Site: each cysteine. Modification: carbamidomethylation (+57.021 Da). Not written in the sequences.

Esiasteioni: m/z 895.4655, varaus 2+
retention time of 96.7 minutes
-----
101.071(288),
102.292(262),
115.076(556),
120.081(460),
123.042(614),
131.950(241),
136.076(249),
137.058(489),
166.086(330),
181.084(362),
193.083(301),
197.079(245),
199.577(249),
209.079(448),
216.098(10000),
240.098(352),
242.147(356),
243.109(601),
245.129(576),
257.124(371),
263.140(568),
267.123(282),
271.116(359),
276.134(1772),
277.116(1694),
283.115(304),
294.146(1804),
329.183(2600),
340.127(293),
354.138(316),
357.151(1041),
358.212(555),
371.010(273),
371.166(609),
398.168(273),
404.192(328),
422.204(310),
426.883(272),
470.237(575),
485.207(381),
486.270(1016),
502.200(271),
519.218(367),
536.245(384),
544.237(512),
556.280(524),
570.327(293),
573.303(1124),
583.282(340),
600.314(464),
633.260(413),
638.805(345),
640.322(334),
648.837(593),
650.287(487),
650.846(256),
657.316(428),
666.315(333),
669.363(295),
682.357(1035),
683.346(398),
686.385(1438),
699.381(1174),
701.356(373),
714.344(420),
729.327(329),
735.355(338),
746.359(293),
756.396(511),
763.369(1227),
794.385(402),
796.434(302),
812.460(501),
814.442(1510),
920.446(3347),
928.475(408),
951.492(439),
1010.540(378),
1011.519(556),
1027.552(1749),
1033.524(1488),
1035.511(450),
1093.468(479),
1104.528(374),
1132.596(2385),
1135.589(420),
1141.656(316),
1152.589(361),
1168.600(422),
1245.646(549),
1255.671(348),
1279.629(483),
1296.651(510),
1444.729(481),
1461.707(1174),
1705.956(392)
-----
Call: TNIPFLQNVLNNQQF (prob. 0.99)
PTMs: none; Intensity explained: 57%; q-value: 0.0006; Taxon: Rattus norvegicus; Residues the ladder does not order: T1-N2, P4-F5
Identified fragments: {"Q immonium": 101.071, "F immonium": 120.081, "y1": 166.086, "b2": 216.098, "internal-LQ": 242.147, "internal-QN": 243.109, "internal-PF": 245.129, "internal-QQ": 257.124, "y2-H2O": 276.134, "y2-NH3": 277.116, "y2": 294.146, "b3": 329.183, "internal-NNQ": 357.151, "internal-IPF": 358.212, "internal-NQQ": 371.166, "y3-H2O": 404.192, "y3": 422.204, "internal-LNNQ": 470.237, "internal-NNQQ": 485.207, "internal-PFLQ": 486.270, "y4-NH3": 519.218, "y4": 536.245, "b5-NH3": 556.280, "b5": 573.303, "internal-PFLQN": 600.314, "y5-NH3": 633.260, "y5": 650.287, "b6-NH3": 669.363, "b6": 686.385, "internal-PFLQNV": 699.381, "y6-NH3": 746.359, "y6": 763.369, "b7-H2O": 796.434, "b7": 814.442, "b8": 928.475, "b9-NH3": 1010.540, "b9": 1027.552, "y9": 1104.528, "y12-NH3": 1444.729}

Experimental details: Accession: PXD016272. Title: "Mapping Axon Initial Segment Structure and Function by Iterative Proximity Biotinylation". This sample is of Rattus norvegicus origin. Recorded for this sample: strain: Sprague-Dawley; material: primary hippocampal neurons; extract: streptavidin pull-down of biotinylated proteins. Proteins were subjected to digestion with trypsin. Peptides were fragmented with HCD.